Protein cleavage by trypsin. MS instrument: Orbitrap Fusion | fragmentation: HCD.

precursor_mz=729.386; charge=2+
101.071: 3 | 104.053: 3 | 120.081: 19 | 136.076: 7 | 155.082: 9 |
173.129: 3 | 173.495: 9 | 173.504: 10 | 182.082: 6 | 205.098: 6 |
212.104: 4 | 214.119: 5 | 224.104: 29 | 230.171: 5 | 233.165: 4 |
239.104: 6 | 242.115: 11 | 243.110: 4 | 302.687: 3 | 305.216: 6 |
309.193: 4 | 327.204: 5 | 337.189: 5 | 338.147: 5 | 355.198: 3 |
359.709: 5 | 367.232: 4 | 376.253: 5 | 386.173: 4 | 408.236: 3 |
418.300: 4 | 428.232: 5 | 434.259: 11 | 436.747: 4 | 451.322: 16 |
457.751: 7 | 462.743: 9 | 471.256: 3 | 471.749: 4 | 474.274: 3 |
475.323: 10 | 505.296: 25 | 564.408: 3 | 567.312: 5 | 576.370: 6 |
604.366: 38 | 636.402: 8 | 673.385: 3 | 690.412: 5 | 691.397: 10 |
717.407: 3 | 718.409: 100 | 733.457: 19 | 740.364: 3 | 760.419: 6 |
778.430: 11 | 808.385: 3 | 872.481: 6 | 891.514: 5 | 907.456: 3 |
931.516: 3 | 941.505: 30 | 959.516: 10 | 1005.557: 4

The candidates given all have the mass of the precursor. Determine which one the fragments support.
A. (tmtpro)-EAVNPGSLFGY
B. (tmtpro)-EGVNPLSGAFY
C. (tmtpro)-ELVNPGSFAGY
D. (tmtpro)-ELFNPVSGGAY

The answer is A, (tmtpro)-EAVNPGSLFGY. Ion types: b and y; matched: 10 for A, 2 for B, 3 for C and 2 for D.

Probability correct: 99%
Matched peaks: 120.08 immonium F | 136.08 immonium Y | 155.08 internal PG | 182.08 y1 | 205.10 internal FG | 212.10 internal NP | 214.12 internal VN | 224.10 internal PGS-H2O | 239.10 y2 | 242.12 internal PGS | 305.22 whole tag | 355.20 internal PGSL | 386.17 y3 | 434.26 b1 | 505.30 b2 | 576.37 a3 | 604.37 b3 | 690.41 a4 | 718.41 b4 | 740.36 y7 | 872.48 b6 | 931.52 a7 | 941.51 b7-H2O | 959.52 b7